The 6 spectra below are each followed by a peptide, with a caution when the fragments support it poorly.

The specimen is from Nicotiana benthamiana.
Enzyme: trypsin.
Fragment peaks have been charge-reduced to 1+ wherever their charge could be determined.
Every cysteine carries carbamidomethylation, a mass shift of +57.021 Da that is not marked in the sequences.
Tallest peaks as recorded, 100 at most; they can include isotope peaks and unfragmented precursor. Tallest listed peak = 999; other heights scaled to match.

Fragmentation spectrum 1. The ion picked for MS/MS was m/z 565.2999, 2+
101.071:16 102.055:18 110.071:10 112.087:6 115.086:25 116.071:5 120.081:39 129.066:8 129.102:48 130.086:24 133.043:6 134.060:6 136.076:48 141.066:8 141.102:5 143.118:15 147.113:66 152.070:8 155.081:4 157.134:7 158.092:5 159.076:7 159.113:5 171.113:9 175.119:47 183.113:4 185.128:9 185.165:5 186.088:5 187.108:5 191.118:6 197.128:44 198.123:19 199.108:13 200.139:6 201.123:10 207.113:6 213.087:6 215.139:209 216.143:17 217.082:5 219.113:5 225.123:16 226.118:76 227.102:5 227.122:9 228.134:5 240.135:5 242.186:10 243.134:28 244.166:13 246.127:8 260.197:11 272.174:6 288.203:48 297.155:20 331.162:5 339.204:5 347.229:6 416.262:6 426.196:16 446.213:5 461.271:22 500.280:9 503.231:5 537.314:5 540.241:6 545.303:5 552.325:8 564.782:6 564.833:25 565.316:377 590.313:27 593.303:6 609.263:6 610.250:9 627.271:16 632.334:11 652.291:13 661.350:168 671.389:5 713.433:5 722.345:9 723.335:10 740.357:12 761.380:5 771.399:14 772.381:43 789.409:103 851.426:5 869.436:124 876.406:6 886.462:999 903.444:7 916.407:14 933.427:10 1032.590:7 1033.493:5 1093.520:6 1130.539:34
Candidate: no reliable match

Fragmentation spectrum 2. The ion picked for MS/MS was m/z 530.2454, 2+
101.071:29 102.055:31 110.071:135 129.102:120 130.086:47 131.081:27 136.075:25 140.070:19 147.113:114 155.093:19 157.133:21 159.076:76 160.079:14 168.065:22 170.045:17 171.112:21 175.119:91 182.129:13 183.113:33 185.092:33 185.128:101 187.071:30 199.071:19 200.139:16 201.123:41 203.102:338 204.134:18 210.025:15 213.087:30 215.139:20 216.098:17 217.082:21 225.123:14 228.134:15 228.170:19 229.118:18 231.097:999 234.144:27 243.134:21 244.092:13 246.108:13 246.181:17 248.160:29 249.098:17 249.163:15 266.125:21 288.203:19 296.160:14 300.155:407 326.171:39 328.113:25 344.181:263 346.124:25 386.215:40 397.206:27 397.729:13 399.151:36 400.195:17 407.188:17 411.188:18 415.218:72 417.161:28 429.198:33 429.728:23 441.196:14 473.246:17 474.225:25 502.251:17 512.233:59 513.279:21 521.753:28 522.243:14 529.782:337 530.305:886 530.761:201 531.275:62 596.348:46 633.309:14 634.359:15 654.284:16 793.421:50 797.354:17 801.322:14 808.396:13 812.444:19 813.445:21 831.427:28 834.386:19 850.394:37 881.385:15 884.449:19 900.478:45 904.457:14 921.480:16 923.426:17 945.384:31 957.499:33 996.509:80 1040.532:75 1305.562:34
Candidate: none found

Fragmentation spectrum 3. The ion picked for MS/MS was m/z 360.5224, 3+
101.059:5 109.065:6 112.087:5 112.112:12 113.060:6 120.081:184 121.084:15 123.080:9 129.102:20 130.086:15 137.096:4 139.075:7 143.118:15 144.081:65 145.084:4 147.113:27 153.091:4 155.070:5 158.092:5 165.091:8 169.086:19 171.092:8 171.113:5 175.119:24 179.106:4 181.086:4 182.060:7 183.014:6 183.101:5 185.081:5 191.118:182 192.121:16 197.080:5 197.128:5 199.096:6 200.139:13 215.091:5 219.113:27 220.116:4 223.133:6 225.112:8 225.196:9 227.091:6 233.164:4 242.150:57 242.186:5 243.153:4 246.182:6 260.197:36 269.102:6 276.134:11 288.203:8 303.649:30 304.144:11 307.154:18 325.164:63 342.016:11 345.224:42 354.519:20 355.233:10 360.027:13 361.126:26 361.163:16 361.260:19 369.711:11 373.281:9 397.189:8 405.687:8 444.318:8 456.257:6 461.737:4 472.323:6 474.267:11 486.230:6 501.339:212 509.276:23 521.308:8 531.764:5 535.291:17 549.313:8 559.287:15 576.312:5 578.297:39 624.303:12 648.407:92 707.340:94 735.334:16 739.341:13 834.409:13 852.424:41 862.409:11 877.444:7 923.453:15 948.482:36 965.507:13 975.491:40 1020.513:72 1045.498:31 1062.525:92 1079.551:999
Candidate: no confident match

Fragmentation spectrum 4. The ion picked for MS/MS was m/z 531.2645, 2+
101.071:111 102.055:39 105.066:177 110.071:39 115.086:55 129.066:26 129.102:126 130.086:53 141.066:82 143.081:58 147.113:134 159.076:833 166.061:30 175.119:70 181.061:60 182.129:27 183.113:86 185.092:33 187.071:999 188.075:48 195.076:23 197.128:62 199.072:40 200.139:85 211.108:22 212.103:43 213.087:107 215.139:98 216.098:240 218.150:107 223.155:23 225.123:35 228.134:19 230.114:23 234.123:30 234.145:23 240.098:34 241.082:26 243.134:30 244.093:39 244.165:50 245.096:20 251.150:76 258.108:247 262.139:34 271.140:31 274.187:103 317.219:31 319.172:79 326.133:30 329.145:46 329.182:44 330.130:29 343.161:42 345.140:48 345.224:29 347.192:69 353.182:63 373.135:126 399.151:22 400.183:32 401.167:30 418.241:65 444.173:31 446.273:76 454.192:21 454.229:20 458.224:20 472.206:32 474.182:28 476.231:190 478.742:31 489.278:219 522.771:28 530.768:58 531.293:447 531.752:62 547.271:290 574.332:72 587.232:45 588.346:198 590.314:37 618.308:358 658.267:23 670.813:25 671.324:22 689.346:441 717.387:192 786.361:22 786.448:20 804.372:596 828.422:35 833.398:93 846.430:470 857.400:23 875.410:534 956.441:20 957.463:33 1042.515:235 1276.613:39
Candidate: SQEEVAVSGR (confidence 0.95)
Residues whose order the peaks leave open: S1-Q2, S8-G9
Explained peaks:
y8 846.430
b2 216.098
y5 489.278
y6 588.346
y7 717.387
imm. Q 101.071
y3 319.172
y1 175.119
y4 418.241
b3 345.140
b2-17 199.072
imm. E 102.055
y8-18 828.422
y9-17 957.463
y9-18(2+) 478.742
b4 474.182

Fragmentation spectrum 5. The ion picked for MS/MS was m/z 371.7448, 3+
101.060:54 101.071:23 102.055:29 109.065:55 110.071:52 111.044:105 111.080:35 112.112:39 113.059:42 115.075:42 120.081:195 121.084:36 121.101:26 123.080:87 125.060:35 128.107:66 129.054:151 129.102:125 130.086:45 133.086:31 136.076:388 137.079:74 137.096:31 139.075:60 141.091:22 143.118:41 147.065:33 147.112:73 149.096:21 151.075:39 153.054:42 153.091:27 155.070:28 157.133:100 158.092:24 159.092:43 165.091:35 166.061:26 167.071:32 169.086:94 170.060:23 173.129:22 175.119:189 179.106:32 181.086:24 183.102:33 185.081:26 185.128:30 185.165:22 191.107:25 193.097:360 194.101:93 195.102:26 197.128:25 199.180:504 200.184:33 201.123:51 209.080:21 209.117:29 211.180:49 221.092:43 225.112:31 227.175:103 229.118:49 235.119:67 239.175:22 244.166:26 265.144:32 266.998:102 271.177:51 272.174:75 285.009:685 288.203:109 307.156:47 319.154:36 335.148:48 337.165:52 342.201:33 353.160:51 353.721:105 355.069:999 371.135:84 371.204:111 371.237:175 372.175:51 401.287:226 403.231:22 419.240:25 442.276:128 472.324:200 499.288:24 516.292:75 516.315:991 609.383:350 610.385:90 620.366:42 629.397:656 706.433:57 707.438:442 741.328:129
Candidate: unidentified

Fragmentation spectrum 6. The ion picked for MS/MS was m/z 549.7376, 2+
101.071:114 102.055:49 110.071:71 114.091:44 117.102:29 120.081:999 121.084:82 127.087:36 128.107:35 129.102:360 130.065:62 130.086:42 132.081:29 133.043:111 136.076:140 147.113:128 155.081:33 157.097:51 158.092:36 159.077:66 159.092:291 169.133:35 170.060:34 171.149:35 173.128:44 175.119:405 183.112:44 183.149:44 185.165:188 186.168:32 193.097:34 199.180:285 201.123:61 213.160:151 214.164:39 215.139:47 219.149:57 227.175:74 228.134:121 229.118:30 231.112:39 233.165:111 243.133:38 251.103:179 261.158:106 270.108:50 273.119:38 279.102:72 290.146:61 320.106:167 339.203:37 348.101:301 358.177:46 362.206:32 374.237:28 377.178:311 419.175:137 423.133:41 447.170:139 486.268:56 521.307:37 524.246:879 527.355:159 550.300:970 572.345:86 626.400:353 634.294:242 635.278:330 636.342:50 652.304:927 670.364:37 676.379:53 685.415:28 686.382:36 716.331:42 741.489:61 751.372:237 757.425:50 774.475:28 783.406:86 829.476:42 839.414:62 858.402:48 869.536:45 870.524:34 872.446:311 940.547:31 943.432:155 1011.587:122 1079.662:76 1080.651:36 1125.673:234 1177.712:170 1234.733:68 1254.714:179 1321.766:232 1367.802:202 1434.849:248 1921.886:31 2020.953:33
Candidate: unidentified